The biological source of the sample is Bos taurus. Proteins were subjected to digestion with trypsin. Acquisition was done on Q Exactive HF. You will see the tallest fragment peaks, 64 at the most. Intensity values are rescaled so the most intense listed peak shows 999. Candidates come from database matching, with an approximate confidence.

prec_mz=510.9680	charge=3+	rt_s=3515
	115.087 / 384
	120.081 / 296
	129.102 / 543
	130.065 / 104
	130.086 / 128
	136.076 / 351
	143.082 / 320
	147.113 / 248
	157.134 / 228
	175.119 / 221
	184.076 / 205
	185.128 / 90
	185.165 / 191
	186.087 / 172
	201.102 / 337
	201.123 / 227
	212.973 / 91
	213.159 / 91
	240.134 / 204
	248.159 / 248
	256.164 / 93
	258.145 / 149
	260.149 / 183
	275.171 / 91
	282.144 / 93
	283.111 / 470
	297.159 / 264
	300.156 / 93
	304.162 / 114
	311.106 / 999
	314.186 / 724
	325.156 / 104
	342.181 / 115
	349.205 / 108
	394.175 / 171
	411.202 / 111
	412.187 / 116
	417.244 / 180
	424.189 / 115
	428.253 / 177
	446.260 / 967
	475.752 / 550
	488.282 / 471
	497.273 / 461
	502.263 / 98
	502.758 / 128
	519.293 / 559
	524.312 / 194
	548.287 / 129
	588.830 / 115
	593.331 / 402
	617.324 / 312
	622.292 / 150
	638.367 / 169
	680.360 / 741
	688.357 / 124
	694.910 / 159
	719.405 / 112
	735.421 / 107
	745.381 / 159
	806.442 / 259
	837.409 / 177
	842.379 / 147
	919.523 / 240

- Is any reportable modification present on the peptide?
  No.

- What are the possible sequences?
  * AAIVEKLSSLPFQK 99%

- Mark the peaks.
  519.29 [y4] | 129.10 [y1-H2O] | 115.09 [a2] | 143.08 [b2] | 120.08 [imm(F)] | 806.44 [y7] | 147.11 [y1] | 919.52 [y8] | 524.31 [y9++] | 260.15 [y4++] | 638.37 [y11++] | 694.91 [y12++] | 258.15 [y2-NH3] | 130.09 [y1-NH3] | 588.83 [y10++] | 719.41 [y6] | 502.26 [y4-NH3] | 256.16 [b3] | 275.17 [y2]
Further peaks fit a co-eluting peptide: VGGHAAEYGAEALER [z=3] - 175.12 [y1] | 304.16 [y2] | 417.24 [y3] | 488.28 [y4] | 617.32 [y5] | 622.29 [b7] | 688.36 [y6] | 745.38 [y7] | 842.38 [b9]